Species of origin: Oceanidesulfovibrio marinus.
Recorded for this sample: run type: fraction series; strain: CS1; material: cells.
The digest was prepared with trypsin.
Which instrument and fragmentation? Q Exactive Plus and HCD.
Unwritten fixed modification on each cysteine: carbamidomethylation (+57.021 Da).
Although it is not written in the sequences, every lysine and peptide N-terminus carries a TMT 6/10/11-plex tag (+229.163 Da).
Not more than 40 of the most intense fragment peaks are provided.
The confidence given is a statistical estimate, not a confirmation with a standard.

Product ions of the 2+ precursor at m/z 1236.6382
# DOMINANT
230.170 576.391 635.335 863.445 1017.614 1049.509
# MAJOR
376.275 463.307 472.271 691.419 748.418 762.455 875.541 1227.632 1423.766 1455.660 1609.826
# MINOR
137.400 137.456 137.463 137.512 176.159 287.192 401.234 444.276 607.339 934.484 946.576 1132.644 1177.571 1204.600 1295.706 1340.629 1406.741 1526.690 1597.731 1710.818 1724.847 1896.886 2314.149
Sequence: GNAYIDADQYDAAIADLSK 99%
PTMs: only the fixed ones
Elemental formula: C103[13C]8H172N24[15N]2O37
Error: +1.3 ppm
Share of listed intensity explained: 93%
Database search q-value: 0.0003
Source protein: Tetratricopeptide repeat protein (DQK91_09365, A0A6P1ZHP8)
Position in protein: 176-194
Neutral mass: 2471.262 Da
Annotated peaks: 230.170 [intact tag], 287.192 [b1], 376.275 [y1], 401.234 [b2], 444.276 [a3], 463.307 [y2], 472.271 [b3], 576.391 [y3], 607.339 [a4], 635.335 [b4], 691.419 [y4], 748.418 [b5], 762.455 [y5], 863.445 [b6], 875.541 [y6], 934.484 [b7], 946.576 [y7], 1017.614 [y8], 1049.509 [b8], 1132.644 [y9], 1177.571 [b9], 1227.632 [p-H2O++], 1295.706 [y10], 1340.629 [b10], 1406.741 [y11-NH3], 1423.766 [y11], 1455.660 [b11], 1526.690 [b12], 1597.731 [b13], 1609.826 [y13], 1710.818 [b14], 1724.847 [y14], 1896.886 [b16]